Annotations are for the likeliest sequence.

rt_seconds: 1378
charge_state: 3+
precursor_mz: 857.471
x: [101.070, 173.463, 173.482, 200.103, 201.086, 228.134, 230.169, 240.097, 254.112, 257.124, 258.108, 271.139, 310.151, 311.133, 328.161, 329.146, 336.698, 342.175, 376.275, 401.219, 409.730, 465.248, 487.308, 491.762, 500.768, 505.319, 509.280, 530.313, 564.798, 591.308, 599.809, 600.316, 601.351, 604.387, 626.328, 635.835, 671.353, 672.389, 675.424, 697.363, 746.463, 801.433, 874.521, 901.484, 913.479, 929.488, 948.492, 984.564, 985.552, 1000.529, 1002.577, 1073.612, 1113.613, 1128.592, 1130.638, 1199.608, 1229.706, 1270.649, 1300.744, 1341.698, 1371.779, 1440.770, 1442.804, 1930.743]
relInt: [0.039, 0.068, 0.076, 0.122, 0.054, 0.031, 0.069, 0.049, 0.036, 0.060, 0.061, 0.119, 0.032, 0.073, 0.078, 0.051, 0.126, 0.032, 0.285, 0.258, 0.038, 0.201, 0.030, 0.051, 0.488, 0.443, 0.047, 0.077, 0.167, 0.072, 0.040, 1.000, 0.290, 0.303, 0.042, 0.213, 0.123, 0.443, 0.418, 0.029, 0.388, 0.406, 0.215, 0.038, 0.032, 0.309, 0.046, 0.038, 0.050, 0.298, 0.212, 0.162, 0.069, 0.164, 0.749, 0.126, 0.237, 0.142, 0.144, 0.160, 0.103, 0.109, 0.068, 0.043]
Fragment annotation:
  376.275 y1 +K[TMT6plex]
  505.319 y2 +E
  604.387 y3 +V
  675.424 y4 +A
  746.463 y5 +A
  874.521 y6 +Q
  1002.577 y7 +Q
  1073.612 y8 +A
  1130.638 y9 +G
  1229.706 y10 +V
  1300.744 y11 +A
  1371.779 y12 +A
  530.313 b4
  601.351 b5 +A
  672.389 b6 +A
  801.433 b7 +E
  929.488 b8 +Q
  1000.529 b9 +A
  1128.592 b10 +Q
  1270.649 b12 +AA
  1341.698 b13 +A
  1440.770 b14 +V
  487.308 y2-H2O
  984.564 y7-H2O
  985.552 y7-NH3
  1113.613 y9-NH3
  200.103 int. QA
  201.086 int. AE
  228.134 int. AVG
  240.097 int. EQ-H2O
  257.124 int. QQ
  258.108 int. EQ
  271.139 int. AQA
  311.133 int. AEQ-H2O
  328.161 int. QAQ
  329.146 int. AEQ
  342.175 int. AQAA
  101.070 immonium Q
  230.169 whole tag
ID: [TMT6plex]-AASAAAEQAQAAAVGAQQAAVEK[TMT6plex], probability 99%
Elemental formula: C103[13C]8H186N30[15N]2O37; Calculated monoisotopic mass: 2569.3866 Da; Matched intensity: 67%; Cleavages seen: 19 of 22; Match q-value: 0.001; Protein's organism: Chlamydomonas reinhardtii; Observed mass: 2569.391 Da; Order not fixed by the main ion series: A1-A4

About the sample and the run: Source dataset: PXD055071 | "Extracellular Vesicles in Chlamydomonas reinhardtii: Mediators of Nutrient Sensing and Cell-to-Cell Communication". Source species: Chlamydomonas reinhardtii. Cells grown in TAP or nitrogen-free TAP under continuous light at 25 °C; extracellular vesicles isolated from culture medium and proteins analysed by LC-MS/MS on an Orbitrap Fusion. Digestion of the proteins employed trypsin. The peptide ions were fragmented by HCD; the mass spectrometer was Orbitrap Fusion.